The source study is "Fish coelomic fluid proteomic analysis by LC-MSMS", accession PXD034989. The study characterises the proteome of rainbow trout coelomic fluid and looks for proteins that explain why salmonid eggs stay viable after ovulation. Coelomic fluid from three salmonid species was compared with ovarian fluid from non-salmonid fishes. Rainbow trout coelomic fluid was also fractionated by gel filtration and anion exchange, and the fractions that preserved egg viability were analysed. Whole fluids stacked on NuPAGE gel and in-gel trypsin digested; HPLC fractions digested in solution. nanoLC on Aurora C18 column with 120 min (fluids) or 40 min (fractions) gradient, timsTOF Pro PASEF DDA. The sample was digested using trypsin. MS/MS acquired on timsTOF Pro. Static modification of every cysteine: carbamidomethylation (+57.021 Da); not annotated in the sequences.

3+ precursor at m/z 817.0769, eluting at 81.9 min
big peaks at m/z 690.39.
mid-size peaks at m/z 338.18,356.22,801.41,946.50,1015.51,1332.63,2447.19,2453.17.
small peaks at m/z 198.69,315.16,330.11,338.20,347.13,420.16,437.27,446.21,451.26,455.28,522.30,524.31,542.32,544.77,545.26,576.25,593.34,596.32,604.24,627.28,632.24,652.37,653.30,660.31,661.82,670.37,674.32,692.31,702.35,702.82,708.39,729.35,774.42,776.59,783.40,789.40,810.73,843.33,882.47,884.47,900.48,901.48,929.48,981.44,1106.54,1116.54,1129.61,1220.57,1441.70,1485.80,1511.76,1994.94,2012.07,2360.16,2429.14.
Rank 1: ELIVSQMVDITNCQQPAALYR (confident)
Modified residues: only the fixed ones
Elemental formula: C105H173N29O34S2
Calculated mass: 2448.2141 Da
Explained intensity: 61%
Backbone bonds with an ion: 15 of 20
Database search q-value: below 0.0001
Precursor neutral mass: 2448.209 Da
Matched peaks: 338.18 y2 | 451.26 y3 | 522.30 y4 | 593.34 y5 | 690.39 y6 | 946.50 y8 | 1106.54 y9 | 1220.57 y10 | 1994.94 y17 | 356.22 b3 | 455.28 b4 | 542.32 b5 | 670.37 b6 | 801.41 b7 | 900.48 b8 | 1015.51 b9 | 929.48 y8-NH3 | 545.26 y9-NH3 2+ | 338.20 b3-H2O | 437.27 b4-H2O | 524.31 b5-H2O | 652.37 b6-H2O | 783.40 b7-H2O | 882.47 b8-H2O | 315.16 int VSQ | 446.21 int VSQM | 901.48 b8 isotope